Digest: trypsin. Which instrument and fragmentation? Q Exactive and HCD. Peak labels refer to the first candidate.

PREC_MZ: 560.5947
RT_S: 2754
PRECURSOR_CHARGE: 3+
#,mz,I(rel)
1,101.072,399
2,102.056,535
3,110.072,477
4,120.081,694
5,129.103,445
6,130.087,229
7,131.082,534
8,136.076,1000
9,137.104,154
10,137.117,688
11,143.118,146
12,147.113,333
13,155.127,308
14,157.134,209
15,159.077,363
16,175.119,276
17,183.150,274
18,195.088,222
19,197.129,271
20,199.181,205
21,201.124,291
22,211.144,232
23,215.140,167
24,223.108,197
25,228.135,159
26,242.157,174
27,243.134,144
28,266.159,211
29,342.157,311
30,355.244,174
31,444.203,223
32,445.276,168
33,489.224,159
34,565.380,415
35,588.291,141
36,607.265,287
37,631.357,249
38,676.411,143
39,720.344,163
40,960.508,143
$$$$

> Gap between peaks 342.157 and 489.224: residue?
Peak-to-peak difference 147.067; matches phenylalanine (F), residue mass 147.068.

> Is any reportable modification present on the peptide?
Yes. The peptide carries the following: carbamidomethylation on C11 and a heavy SILAC label on K13.

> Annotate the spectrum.
y1 +K[Label:13C(6)15N(2)] 155.127 | y3 +C[Carbamidomethyl]E 444.203 | y4 +Y 607.265 | y5 +I 720.344 | b2 +GH 195.088 | b3 +F 342.157 | b4 +F 489.224 | b5 +V 588.291 | y1-H2O 137.117 | y2-H2O 266.159 | Q immonium 101.072 | E immonium 102.056 | H immonium 110.072 | F immonium 120.081 | Y immonium 136.076

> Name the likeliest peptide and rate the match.
GHFFVEDQIYC[Carbamidomethyl]EK[Label:13C(6)15N(2)]
Probability: 0.99
Next best: none close